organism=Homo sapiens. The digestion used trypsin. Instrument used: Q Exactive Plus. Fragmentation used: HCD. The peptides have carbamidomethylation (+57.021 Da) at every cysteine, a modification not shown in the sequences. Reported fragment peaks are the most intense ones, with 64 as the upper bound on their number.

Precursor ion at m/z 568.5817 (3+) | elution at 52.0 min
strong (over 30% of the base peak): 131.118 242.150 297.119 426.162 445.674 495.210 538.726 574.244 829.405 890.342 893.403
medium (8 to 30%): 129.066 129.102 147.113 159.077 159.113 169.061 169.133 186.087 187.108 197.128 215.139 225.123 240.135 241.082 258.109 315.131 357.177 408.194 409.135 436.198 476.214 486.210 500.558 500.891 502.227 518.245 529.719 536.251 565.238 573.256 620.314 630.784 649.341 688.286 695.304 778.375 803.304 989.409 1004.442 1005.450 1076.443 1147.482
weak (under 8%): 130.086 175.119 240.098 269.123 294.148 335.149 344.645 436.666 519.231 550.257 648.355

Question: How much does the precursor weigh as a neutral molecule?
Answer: A neutral mass of 1702.723 Da follows from (m/z − 1.00728) × 3.

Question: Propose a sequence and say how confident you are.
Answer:
1) EGQEIASVSDDHTCR	0.99

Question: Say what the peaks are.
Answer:
159.077: a2
159.113: int. SV-CO
169.061: b2-H2O
175.119: y1
186.087: int. GQ
187.108: int. SV
240.098: int. QE-H2O
258.109: int. QE
297.119: b3-H2O
315.131: b3
335.149: y2
344.645: y5++
426.162: b4-H2O
436.198: y3
436.666: y7-H2O++
445.674: y7++
495.210: y8++
529.719: y9-H2O++
538.726: y9++
565.238: y10-H2O++
573.256: y4
574.244: y10++
630.784: y11++
688.286: y5
695.304: y12++
803.304: y6
890.342: y7
989.409: y8
1076.443: y9
1147.482: y10